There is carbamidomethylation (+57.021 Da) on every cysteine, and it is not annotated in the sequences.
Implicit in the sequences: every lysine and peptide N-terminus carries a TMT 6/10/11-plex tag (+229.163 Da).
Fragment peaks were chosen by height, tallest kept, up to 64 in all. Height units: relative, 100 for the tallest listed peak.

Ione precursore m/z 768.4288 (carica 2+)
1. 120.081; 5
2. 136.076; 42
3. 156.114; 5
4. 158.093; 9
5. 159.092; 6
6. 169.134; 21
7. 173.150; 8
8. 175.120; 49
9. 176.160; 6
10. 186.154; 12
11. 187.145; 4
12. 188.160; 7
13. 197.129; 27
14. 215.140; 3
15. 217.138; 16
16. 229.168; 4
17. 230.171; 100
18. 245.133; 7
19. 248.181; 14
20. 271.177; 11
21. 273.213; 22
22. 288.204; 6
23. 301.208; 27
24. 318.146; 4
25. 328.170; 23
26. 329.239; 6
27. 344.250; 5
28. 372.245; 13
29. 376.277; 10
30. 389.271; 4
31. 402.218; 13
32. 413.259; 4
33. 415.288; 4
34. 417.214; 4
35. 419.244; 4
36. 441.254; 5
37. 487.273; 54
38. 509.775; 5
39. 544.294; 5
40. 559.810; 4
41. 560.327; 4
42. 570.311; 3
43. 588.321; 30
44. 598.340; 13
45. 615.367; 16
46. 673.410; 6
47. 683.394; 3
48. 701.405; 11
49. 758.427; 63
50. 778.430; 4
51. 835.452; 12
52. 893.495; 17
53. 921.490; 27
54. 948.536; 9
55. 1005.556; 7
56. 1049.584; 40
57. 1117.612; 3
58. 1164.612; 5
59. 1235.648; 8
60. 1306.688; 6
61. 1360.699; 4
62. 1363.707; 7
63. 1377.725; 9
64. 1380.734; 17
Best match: AADTIGYPVMIR (prob. 99%)
Mods: only the fixed ones
Molecular formula: C66[13C]4H115N16[15N]O19S
Mass error: +3.3 ppm
Share of listed intensity explained: 82%
Bond coverage: 10 of 11
Source protein: Carbamoyl-phosphate synthase [ammonia], mitochondrial (Cps1, Q8C196)
Position in protein: 576-587
Species: Mus musculus
Residues whose order the peaks leave open: P8-V9
Annotated peaks:
  136.076 imm Y
  158.093 y1-NH3
  169.134 internal PV-CO
  175.120 y1
  187.145 internal TI-CO
  197.129 internal PV
  215.140 internal TI
  217.138 internal MI-CO
  230.171 intact tag
  245.133 internal MI
  271.177 y2-NH3
  273.213 a1
  288.204 y2
  301.208 b1
  318.146 internal GYP
  328.170 internal PVM
  344.250 a2
  372.245 b2
  402.218 y3-NH3
  417.214 internal GYPV
  419.244 y3
  441.254 internal PVMI
  487.273 b3
  560.327 a4
  570.311 b4-H2O
  588.321 b4
  598.340 y5-NH3
  615.367 y5
  673.410 a5
  683.394 b5-H2O
  701.405 b5
  758.427 b6
  778.430 y6
  835.452 y7
  893.495 a7
  921.490 b7
  948.536 y8
  1049.584 y9
  1117.612 b9
  1164.612 y10
  1235.648 y11

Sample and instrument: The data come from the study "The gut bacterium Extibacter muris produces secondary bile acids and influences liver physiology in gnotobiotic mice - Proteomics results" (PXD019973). Biological source: Mus musculus. Sample details: material: liver. The protease used was trypsin. MS instrument: Q Exactive HF.